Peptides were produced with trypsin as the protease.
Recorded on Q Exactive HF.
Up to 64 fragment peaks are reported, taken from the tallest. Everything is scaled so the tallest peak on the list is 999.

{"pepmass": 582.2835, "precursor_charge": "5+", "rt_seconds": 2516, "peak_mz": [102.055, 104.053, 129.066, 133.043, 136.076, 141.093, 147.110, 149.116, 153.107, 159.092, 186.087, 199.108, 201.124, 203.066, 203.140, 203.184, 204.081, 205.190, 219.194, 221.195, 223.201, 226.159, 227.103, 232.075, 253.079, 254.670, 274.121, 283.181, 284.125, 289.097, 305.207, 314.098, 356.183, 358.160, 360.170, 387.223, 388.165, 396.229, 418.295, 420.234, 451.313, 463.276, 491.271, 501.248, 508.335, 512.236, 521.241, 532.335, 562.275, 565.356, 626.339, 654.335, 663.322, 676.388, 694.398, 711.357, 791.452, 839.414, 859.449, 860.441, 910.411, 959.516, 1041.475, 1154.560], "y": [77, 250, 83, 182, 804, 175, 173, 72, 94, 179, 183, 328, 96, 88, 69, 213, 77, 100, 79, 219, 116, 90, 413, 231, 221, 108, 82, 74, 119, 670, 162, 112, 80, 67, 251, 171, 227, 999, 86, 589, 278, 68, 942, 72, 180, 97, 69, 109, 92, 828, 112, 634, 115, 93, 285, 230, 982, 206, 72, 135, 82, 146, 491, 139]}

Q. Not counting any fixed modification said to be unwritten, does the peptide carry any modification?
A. Yes, this peptide carries an iTRAQ 8-plex tag on the N-terminus, carbamidomethylation on C14 and an iTRAQ 8-plex tag on K22.

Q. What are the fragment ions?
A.
immonium E 102.06
immonium M 104.05
internal AG 129.07
immonium C(cam) 133.04
immonium Y 136.08
internal GQ 186.09
internal PE-CO 199.11
internal SD 203.07
y1^2 226.16
internal PE 227.10
internal C(cam)A 232.08
y2^2 254.67
internal IC(cam) 274.12
y3^2 283.18
internal C(cam)AG 289.10
internal DIE 358.16
y5-H2O^2 387.22
y5^2 396.23
b1 420.23
y1 451.31
a2 463.28
b2 491.27
y2 508.34
y3 565.36
a3 626.34
b3 654.34
y4-H2O 676.39
y4 694.40
b4 711.36
y5 791.45
b5 839.41
b7 1041.48
b8 1154.56

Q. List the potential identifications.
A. (itraq8)-DAYGQSDIEDSMIC(cam)AGVPEGGK(itraq8), probability 0.99

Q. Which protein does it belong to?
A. Trypsin (C7M84_012957, A0A3R7M720), residues 191 to 212; number of other genes with the same peptide: 9.

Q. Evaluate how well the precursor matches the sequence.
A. Calc. m/z 582.2850, error -2.6 ppm.

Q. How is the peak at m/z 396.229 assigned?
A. m/z 396.229 represents y5^2, namely the last 5 residues (PEGGK), charge 2+.